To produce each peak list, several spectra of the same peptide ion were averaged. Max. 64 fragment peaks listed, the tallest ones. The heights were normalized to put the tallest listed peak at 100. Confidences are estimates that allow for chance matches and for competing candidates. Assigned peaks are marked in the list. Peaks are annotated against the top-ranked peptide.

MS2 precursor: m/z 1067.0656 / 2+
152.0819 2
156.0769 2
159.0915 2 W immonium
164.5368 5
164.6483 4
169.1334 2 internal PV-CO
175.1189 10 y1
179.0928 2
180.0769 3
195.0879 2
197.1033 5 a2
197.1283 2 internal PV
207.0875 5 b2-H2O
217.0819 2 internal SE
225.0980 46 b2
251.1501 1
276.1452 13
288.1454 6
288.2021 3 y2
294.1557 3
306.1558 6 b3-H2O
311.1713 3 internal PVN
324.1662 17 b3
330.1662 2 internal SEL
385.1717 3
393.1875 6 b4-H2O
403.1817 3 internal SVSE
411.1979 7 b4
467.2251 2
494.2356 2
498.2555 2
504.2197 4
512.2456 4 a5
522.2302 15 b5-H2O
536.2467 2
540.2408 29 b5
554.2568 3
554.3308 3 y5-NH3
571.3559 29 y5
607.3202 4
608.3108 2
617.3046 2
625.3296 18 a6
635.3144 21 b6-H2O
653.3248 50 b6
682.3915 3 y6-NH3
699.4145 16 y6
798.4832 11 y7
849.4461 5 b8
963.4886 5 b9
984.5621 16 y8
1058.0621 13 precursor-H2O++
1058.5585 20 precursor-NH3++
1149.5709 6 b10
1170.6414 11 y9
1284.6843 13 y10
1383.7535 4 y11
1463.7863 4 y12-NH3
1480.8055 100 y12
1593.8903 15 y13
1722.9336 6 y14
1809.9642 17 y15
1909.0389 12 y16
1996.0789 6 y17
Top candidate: HSVSELPVNWWVQPSVIR
Posterior probability: 0.99
Mods: none | Chemical formula: C99H149N27O26 | Calculated mass: 2132.1167 Da | Backbone bonds with an ion: 15 of 17 | From protein: Antigen 43 (flu, P39180) | Species: Escherichia coli

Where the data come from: Sample organism: Escherichia coli. Acquired with HCD fragmentation.